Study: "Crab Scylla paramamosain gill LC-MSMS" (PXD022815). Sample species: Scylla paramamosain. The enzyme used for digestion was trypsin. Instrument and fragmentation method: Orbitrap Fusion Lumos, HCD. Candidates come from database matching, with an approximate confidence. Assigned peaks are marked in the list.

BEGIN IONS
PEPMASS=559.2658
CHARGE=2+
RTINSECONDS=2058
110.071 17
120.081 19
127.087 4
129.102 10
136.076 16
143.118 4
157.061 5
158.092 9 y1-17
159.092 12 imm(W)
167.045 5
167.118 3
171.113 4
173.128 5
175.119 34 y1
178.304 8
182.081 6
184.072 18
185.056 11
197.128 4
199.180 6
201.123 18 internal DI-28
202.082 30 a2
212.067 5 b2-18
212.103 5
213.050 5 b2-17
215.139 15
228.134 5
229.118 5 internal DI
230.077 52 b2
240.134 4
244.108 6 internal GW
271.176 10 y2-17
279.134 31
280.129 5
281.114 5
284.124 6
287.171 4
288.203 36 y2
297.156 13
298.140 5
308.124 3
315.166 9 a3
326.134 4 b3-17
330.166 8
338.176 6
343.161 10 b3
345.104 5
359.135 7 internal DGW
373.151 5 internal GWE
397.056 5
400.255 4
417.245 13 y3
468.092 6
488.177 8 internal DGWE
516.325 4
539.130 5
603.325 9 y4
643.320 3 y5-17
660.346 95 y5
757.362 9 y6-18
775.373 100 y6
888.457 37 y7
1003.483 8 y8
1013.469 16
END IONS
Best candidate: NDIDGWEIR
Confidence: near certain, 99%
Calculated mass: 1116.5200 Da | Share of listed intensity explained: 64% | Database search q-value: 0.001 | Source protein: Cytochrome c oxidase subunit 5A, mitochondrial (O3P69_002780, A0AAW0UPW0) | Organism: Scylla paramamosain